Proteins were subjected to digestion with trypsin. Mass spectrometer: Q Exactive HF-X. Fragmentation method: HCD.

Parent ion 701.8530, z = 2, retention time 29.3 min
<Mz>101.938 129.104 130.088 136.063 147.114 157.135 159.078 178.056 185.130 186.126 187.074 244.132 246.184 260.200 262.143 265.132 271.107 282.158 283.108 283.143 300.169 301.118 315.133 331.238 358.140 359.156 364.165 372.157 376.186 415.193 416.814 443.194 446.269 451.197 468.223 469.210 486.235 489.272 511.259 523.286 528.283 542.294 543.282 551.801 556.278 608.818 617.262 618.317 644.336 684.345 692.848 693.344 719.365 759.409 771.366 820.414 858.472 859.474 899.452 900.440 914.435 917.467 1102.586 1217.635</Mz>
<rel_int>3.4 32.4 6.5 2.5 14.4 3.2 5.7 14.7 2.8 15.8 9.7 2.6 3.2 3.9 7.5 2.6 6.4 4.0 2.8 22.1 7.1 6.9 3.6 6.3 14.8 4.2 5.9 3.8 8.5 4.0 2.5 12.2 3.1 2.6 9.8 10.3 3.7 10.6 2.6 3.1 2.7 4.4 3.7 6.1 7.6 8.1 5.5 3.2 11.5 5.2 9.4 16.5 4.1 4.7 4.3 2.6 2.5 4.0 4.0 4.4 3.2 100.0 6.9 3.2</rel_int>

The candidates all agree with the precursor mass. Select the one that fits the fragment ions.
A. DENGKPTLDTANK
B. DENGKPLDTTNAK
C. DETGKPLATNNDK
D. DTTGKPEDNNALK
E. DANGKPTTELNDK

It's E: DANGKPTTELNDK.

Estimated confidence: firm
Ions assigned:
ion	m/z
y1-H2O	129.10
y1-NH3	130.09
y1	147.11
a2	159.08
int(GK)	186.13
b2	187.07
y2-H2O	244.13
y2	262.14
b3-H2O	283.11
b6-H2O^2	283.14
int(NGK)	300.17
b3	301.12
b4	358.14
y3-NH3	359.16
y3	376.19
b5-H2O	468.22
b5-NH3	469.21
b5	486.24
y4	489.27
y9^2	523.29
y10-NH3^2	543.28
y10^2	551.80
y11^2	608.82
y5	618.32
y12^2	644.34
b7	684.35
precursor-H2O^2	692.85
precursor-NH3^2	693.34
y6	719.37
y7	820.41
y8-H2O	899.45
y8-NH3	900.44
b9	914.44
y8	917.47
y10	1102.59